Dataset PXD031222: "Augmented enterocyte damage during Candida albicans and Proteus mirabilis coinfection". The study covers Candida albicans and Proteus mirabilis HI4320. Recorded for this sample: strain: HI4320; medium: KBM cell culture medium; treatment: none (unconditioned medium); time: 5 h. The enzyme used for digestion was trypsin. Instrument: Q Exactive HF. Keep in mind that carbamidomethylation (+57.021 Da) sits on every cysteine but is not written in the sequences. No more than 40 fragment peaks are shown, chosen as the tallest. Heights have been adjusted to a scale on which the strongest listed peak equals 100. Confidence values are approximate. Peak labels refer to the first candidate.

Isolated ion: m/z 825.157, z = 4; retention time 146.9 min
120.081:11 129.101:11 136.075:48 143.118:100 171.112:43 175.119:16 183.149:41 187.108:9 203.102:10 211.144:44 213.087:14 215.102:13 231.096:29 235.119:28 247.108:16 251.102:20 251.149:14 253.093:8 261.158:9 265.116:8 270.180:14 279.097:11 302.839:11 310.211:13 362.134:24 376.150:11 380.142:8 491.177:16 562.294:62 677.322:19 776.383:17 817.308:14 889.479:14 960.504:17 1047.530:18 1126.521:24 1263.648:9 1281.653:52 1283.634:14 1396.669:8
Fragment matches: 175.119 -> y1 +R; 562.294 -> y5; 677.322 -> y6 +D; 776.383 -> y7 +V; 889.479 -> y8 +I; 960.504 -> y9 +A; 1047.530 -> y10 +S; 1281.653 -> y12 +PH; 1396.669 -> y13 +D; 171.112 -> b2 +GI; 270.180 -> b3 +V; 1263.648 -> y12-H2O; 143.118 -> a2; 183.149 -> LP-CO internal; 187.108 -> VS internal; 203.102 -> TE-CO internal; 211.144 -> LP internal; 213.087 -> DP internal; 215.102 -> VD internal; 231.096 -> TE internal; 235.119 -> PH internal; 247.108 -> YT-H2O internal; 251.102 -> DY-CO internal; 253.093 -> HD internal; 265.116 -> YT internal; 279.097 -> DY internal; 310.211 -> PLV internal; 362.134 -> DYT-H2O internal; 380.142 -> DYT internal; 120.081 -> Imm-F; 136.075 -> Imm-Y
Putative peptide: GIVDYTELPLVSTDFNHDPHSAIVDGTQTR (prob. 0.90)
Monoisotopic mass: 3296.5949 Da
Share of listed intensity explained: 86%
Backbone bonds with an ion: 11 of 29
Protein's organism: Proteus mirabilis
Measured neutral mass: 3296.599 Da